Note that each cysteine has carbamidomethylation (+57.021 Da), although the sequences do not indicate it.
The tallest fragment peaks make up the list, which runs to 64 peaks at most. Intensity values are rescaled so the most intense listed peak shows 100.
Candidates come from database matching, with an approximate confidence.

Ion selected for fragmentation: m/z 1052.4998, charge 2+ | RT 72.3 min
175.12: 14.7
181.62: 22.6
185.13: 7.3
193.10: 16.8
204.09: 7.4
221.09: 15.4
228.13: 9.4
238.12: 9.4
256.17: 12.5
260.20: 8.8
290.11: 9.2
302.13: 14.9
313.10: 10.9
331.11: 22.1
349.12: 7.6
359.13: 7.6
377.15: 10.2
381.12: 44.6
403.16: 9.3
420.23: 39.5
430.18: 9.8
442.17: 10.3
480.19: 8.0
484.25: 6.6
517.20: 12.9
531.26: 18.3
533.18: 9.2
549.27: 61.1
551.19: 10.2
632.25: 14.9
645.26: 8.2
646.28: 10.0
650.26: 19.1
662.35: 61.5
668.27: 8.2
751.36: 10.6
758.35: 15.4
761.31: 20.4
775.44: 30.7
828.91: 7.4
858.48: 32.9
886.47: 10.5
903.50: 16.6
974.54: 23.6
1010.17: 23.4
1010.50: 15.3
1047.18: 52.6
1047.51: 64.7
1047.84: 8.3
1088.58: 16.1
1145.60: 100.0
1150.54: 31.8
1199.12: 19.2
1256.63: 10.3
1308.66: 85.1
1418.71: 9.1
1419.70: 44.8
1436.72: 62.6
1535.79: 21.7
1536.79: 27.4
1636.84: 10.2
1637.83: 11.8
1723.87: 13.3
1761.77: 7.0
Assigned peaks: 260.20: y2 | 420.23: y3 | 549.27: y4 | 662.35: y5 | 775.44: y6 | 903.50: y7 | 974.54: y8 | 1088.58: y9 | 1145.60: y10 | 1308.66: y11 | 1436.72: y12 | 1535.79: y13 | 1636.84: y14 | 1723.87: y15 | 221.09: b2 | 381.12: b3 | 668.27: b6 | 531.26: y4-H2O | 886.47: y7-NH3 | 1418.71: y12-H2O | 1419.70: y12-NH3 | 551.19: b5-H2O | 650.26: b6-H2O | 193.10: a2 | 228.13: internal VQ | 331.11: internal CST-H2O | 349.12: internal CST | 403.16: internal IEC | 1536.79: y13 13C | 1637.83: y14 13C
Best candidate: GYCSTVQYGNAQIIECLK
P(correct): 0.99
Chemical formula: C90H142N24O30S2 | Precursor mass error: +4.1 ppm | Share of listed intensity explained: 61% | Cleavages seen: 15 of 17 | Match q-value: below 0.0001 | Neutral mass: 2102.985 Da | Stretches of unproven order: G1-Y2, L17-K18

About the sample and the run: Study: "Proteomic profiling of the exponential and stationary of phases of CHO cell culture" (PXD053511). The sample under study is from Cricetulus griseus. Sample conditions: strain: CHO-K1GS (non-antibody producing); material: cell pellet; medium: CD FortiCHO with 4 mM L-glutamine; treatment: cycloheximide before harvest; dose: 100 µg/ml for 5 min; time: 96 h (exponential phase). Protein digestion was performed with trypsin. The instrument in this experiment was Orbitrap Eclipse; ions were fragmented by HCD.